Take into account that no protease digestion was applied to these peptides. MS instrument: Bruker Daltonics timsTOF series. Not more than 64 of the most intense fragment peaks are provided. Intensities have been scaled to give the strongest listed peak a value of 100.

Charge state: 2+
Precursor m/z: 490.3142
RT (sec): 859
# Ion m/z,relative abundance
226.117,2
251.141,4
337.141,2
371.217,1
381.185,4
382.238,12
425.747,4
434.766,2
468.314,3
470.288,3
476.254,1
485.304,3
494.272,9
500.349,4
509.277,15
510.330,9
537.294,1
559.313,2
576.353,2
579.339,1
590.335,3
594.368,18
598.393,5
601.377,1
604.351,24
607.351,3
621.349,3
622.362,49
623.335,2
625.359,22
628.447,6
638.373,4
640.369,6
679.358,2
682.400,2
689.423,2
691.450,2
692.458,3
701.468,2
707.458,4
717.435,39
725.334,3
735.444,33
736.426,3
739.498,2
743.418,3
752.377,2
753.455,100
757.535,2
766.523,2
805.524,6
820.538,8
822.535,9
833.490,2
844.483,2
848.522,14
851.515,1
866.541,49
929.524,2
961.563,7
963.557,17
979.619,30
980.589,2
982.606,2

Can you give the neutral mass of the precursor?
It is 978.614 Da, since (m/z − 1.00728) × 2 gives that value.

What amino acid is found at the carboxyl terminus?
L/I (leucine or isoleucine).

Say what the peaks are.
y(3) +HIL 382.24 | y(4) +K 510.33 | y(5) +D 625.36 | y(6) +K 753.46 | y(7) +I 866.54 | b(4) 470.29 | b(5) +K 598.39 | b(6) +H 735.44 | b(7) +I 848.52 | y(5)-18 607.35 | y(6)-17 736.43 | b(6)-18 717.44 | a(7) 820.54 | precursor 979.62 | int. DKH 381.19 | int. IKDK 485.30 | int. DKHI 494.27 | int. KDKH 509.28

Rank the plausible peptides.
IIKDKHIL
ID confidence: confident, 99%

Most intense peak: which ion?
m/z 753.455 = y(6); the last 6 residues (KDKHIL), charge 1+.

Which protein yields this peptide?
SWI/SNF-related matrix-associated actin-dependent regulator of chromatin subfamily A member 2 (SMARCA2, P51531), residues 833 to 840; number of other genes with the same peptide: 1.